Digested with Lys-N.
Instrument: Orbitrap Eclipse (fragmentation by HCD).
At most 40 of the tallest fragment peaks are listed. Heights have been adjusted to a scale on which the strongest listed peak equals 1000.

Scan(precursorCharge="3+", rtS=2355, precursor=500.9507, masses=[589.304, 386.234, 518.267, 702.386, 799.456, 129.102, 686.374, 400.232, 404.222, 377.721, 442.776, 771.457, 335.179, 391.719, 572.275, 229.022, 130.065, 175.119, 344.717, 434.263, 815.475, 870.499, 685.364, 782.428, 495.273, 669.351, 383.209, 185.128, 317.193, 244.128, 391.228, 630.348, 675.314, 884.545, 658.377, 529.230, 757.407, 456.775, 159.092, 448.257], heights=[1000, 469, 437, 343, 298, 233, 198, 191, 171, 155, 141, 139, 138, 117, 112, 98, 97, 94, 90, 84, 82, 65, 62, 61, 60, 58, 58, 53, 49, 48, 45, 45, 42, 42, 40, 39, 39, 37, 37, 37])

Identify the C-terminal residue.
Residue: arginine (R).

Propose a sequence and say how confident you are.
KRWSQLLANSAAR
How sure: 99%
Could also be: none found

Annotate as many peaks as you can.
* 159.092 = imm(W)
* 175.119 = y1
* 185.128 = internal LA
* 317.193 = y3
* 335.179 = b5-17(2+)
* 391.228 = b6-18(2+)
* 391.719 = b6-17(2+)
* 400.232 = b6(2+)
* 404.222 = y4
* 448.257 = b7-17(2+)
* 456.775 = b7(2+)
* 495.273 = prec-17(3+)
* 518.267 = y5
* 572.275 = y6-17
* 589.304 = y6
* 658.377 = a5
* 669.351 = b5-17
* 685.364 = y7-17
* 686.374 = b5
* 702.386 = y7
* 771.457 = a6
* 782.428 = b6-17
* 799.456 = b6
* 815.475 = y8

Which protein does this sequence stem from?
Spectrin alpha chain, non-erythrocytic 1 (SPTAN1, Q13813), residues 2063 to 2075.

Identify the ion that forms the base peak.
m/z: 589.304 | Ion: y6 | Description: the last 6 residues (ANSAAR), charge 1+